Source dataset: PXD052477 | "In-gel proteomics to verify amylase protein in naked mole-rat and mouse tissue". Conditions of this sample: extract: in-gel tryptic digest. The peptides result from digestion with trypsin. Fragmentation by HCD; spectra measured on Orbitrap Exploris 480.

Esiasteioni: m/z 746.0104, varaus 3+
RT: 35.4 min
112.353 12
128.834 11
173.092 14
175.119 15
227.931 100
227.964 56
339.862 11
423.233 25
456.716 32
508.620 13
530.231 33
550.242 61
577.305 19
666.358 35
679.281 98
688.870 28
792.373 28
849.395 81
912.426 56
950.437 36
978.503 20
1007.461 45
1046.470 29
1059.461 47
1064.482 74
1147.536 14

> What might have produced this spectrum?
#1 TAIHTAAMDM[+15.9949]LGGTGIESQC[+57.0215]R: 98%

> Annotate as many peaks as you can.
b2+	173.092
y1+	175.119
b4+	423.233
b9++	456.716
b10++	530.231
y4+	550.242
b6-H2O+	577.305
b7+	666.358
y5+	679.281
y6+	792.373
y7+	849.395
b9+	912.426
y8+	950.437
y9+	1007.461
y10-H2O+	1046.470
b10+	1059.461
y10+	1064.482